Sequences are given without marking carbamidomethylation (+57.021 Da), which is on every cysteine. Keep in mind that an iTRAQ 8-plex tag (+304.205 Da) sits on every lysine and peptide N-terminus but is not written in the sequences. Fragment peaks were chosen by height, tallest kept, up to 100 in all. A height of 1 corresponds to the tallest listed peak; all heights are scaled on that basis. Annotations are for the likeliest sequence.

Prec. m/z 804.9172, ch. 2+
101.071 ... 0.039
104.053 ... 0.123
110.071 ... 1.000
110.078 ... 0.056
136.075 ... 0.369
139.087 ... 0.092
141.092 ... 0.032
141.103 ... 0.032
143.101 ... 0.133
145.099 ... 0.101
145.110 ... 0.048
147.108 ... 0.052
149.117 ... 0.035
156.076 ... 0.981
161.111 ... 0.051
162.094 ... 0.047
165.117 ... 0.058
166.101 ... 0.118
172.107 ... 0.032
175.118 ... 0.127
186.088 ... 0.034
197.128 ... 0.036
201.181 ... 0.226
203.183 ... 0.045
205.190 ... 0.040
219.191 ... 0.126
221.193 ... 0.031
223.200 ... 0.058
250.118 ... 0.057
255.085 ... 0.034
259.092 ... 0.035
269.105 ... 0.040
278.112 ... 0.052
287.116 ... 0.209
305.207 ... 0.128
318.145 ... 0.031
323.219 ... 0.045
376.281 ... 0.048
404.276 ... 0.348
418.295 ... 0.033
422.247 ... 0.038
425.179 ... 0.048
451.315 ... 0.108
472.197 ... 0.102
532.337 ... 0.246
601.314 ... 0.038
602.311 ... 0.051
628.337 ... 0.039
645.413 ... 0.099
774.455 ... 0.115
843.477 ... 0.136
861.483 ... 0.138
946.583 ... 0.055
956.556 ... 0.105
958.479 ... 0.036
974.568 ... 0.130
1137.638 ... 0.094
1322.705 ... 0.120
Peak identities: immonium H 110.071, y1 156.076, immonium Y 136.075, b1 404.276, b2 532.337, y2 287.116, b5 861.483, b5-18 843.477, b6 974.568, tag ion 305.207, immonium M 104.053, b9 1322.705, b4 774.455, b6-18 956.556, y4 472.197, b3 645.413, b7 1137.638, a1 376.281, y2-18 269.105
Candidate sequences: {"VQIESLYANMH": 0.99}
PTMs: only the fixed ones | Formula: C64[13C]7H113N18[15N]O21S | Precursor mass error: -5.3 ppm | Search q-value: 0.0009 | Source protein: Long-chain-fatty-acid--CoA ligase (A0A5J6BAJ3) | Residues: 672-682 | Taxon: Ctenopharyngodon idella | Observed mass: 1607.820 Da | Order not fixed by the main ion series: A8-N9

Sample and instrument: Proteolysis: trypsin. The instrument was Q Exactive.